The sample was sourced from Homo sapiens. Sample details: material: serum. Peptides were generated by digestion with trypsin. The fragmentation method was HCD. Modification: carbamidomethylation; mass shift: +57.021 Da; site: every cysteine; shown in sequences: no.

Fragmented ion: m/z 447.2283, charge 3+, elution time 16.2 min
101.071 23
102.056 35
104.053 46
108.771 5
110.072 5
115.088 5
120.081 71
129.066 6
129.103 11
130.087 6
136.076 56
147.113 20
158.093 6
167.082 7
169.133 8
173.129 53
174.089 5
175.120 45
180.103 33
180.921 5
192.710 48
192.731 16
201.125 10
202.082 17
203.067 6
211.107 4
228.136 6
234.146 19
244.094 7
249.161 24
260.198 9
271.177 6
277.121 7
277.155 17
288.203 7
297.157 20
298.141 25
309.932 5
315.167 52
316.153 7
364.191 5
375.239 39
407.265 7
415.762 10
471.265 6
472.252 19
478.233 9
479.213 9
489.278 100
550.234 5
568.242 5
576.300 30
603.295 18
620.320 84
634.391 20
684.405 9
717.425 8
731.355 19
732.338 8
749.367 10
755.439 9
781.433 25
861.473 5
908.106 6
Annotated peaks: 175.120 [y1 +R], 288.203 [y2 +L], 375.239 [y3 +S], 489.278 [y4 +N], 620.320 [y5 +M], 749.367 [y6 +Q(deam)], 202.082 [b2 +NS], 315.167 [b3 +L], 478.233 [b4 +Y], 158.093 [y1-NH3], 271.177 [y2-NH3], 471.265 [y4-H2O], 472.252 [y4-NH3], 603.295 [y5-NH3], 731.355 [y6-H2O], 732.338 [y6-NH3], 297.157 [b3-H2O], 298.141 [b3-NH3], 174.089 [a2], 173.129 [internal-SL-CO], 201.125 [internal-SL], 249.161 [internal-LY-CO], 277.155 [internal-LY], 104.053 [immonium M], 136.076 [immonium Y]
Candidates:
- NSLYLQ(deam)MNSLR (0.95)
Elemental formula: C57H94N16O19S
Calculated monoisotopic mass: 1338.6602 Da
Order not shown by the fragments: N1-S2